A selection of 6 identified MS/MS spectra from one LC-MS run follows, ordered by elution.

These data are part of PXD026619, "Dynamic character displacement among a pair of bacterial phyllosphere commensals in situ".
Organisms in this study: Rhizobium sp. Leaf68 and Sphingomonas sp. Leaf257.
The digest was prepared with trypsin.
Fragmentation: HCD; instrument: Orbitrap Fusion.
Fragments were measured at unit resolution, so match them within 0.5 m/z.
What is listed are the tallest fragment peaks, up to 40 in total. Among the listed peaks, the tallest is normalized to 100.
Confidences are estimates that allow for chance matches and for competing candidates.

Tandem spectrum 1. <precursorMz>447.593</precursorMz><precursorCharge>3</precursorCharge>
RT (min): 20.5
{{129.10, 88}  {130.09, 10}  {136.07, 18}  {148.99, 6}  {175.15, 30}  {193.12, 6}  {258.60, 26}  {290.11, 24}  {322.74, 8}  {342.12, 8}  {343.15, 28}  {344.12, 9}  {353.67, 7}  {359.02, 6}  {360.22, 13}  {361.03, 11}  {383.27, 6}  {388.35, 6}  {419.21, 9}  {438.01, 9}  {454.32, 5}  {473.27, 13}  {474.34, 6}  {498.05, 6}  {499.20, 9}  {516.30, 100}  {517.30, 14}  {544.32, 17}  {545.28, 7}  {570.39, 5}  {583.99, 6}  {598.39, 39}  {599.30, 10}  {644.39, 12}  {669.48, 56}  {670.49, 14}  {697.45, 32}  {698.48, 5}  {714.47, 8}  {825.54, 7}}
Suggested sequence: RLIASGVKPEDR
Probability: 99%
Lower-ranked matches: none found
Marked peaks:
175.15	y1 +R
290.11	y2 +D
419.21	y3 +E
516.30	y4 +P
258.60	y4++
644.39	y5 +K
322.74	y5++
136.07	b2++ +RL
383.27	b3 +I
454.32	b4 +A
598.39	b6 +SG
697.45	b7 +V
825.54	b8 +K
499.20	y4-NH3
129.10	a1
517.30	y4 isotope
599.30	b6 isotope
698.48	b7 isotope

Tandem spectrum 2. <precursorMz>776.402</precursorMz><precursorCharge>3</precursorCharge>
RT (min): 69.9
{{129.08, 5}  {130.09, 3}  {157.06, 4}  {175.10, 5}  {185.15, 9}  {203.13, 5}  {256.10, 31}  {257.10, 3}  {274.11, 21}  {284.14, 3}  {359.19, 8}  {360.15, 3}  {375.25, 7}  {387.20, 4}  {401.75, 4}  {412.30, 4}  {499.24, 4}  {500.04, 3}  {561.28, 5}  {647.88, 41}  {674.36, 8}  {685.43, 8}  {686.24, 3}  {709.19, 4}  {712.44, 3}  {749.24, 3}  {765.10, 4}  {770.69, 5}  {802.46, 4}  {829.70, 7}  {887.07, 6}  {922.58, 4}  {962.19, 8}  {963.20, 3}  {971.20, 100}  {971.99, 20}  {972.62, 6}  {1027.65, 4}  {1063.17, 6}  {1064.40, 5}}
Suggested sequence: TTAIPADKSSYGAFDKLADLSR
Probability: 99%
Lower-ranked matches: none found
Marked peaks:
375.25	y3 +LSR
561.28	y5 +AD
674.36	y6 +L
802.46	y7 +K
401.75	y7++
829.70	y15++
887.07	y16++ +D
922.58	y17++ +A
971.20	y18++ +P
647.88	y18+++
1027.65	y19++ +I
1063.17	y20++ +A
203.13	b2 +TT
274.11	b3 +A
387.20	b4 +I
972.62	b10
157.06	y1-H2O
185.15	b2-H2O
256.10	b3-H2O
359.19	a4

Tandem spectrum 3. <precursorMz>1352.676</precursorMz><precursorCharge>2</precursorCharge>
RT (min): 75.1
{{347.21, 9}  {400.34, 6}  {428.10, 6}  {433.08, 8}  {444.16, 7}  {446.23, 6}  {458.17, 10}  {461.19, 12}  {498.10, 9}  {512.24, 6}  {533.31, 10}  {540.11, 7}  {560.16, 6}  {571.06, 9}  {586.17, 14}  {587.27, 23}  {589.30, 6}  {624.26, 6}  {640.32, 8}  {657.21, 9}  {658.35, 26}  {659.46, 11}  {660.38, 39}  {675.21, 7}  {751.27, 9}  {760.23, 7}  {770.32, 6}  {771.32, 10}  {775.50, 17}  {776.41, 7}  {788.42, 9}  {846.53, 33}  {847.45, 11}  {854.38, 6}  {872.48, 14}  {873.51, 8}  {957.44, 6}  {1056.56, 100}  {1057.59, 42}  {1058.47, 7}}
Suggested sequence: QTTSDAALTMTTQQGIPIADAQNSLK
Probability: 90%
Lower-ranked matches: none found
Marked peaks:
347.21	y3 +SLK
461.19	y4 +N
589.30	y5 +Q
660.38	y6 +A
775.50	y7 +D
846.53	y8 +A
1056.56	y10 +PI
533.31	b5
675.21	b7 +AA
788.42	b8 +L
444.16	y4-NH3
400.34	b4-H2O
586.17	b6-H2O
587.27	b6-NH3
657.21	b7-H2O
658.35	b7-NH3
770.32	b8-H2O
771.32	b8-NH3
872.48	b9-NH3
659.46	b7-NH3 isotope
776.41	y7 isotope
847.45	y8 isotope
873.51	b9-NH3 isotope
1057.59	y10 isotope

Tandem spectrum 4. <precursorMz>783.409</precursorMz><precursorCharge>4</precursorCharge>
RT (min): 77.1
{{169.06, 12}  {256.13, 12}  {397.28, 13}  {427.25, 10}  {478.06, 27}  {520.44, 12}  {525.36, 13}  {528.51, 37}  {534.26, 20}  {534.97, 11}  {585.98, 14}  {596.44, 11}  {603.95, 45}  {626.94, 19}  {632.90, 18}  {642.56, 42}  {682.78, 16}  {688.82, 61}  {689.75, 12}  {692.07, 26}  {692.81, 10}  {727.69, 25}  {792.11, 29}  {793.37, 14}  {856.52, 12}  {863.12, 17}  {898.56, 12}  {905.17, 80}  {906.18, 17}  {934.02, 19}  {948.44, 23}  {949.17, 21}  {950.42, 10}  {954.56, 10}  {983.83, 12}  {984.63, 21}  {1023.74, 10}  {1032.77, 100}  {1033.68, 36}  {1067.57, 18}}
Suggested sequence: MKHLGQTSALPASPEEAVLDYVPNPRPGR
Probability: 99%
Lower-ranked matches: none found
Marked peaks:
793.37	y7
585.98	y10++ +DYV
642.56	y11++ +L
692.07	y12++ +V
727.69	y13++ +A
792.11	y14++ +E
856.52	y15++ +E
905.17	y16++ +P
603.95	y16+++
948.44	y17++ +S
632.90	y17+++
983.83	y18++ +A
1032.77	y19++ +P
688.82	y19+++
397.28	b3 +MKH
954.56	b9
478.06	b9++
1067.57	b10 +L
534.26	b10++
692.81	b20+++
1023.74	y19-H2O++
528.51	y14+++ or y9++

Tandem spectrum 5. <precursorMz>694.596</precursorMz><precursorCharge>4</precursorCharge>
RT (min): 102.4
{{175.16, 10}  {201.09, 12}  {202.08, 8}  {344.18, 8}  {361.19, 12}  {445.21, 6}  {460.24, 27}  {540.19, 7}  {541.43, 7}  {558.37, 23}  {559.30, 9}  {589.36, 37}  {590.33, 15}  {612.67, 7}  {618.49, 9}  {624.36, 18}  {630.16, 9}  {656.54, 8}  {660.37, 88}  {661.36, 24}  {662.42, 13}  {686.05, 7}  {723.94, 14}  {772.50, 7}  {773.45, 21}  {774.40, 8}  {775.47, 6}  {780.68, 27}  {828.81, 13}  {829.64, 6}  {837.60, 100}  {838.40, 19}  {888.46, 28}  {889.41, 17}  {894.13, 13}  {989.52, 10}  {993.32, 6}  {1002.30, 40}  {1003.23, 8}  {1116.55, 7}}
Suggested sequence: NSDKLPEDERFDLNLTDIAEVWR
Probability: 99%
Lower-ranked matches: none found
Marked peaks:
175.16	y1 +R
361.19	y2 +W
460.24	y3 +V
589.36	y4 +E
660.37	y5 +A
773.45	y6 +I
888.46	y7 +D
989.52	y8 +T
445.21	b4
558.37	b5 +L
723.94	b12++
780.68	b13++ +L
837.60	b14++ +N
894.13	b15++ +L
630.16	b16+++ +T
1002.30	b17++ +D
344.18	y2-NH3
656.54	y11-H2O++
540.19	b5-H2O
559.30	b5 isotope
590.33	y4 isotope
661.36	y5 isotope
774.40	y6 isotope
889.41	y7 isotope

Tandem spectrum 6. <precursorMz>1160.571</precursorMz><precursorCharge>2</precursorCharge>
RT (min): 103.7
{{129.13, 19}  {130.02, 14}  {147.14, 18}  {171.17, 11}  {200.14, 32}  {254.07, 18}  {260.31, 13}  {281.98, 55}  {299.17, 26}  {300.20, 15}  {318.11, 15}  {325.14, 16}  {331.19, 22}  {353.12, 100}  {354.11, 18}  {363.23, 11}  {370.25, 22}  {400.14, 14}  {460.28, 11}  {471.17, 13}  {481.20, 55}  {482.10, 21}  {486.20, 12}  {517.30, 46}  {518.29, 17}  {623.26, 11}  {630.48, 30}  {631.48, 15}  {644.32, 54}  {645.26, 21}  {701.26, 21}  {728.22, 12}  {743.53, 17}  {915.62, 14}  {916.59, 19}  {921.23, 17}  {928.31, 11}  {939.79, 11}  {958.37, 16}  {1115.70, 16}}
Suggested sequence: [Gln->pyro-Glu]-QAVAQYGSSDSGASLGDILGEALK
Probability: 99%
Lower-ranked matches: none found
Marked peaks:
147.14	y1 +K
260.31	y2 +L
331.19	y3 +A
460.28	y4 +E
517.30	y5 +G
630.48	y6 +L
743.53	y7 +I
915.62	y9 +GD
1115.70	y11 +SL
281.98	b3 +[Gln->pyro-Glu]-QAV
353.12	b4 +A
481.20	b5 +Q
644.32	b6 +Y
701.26	b7 +G
129.13	y1-H2O
254.07	a3
325.14	a4
354.11	b4 isotope
482.10	b5 isotope
518.29	y5 isotope
631.48	y6 isotope
645.26	b6 isotope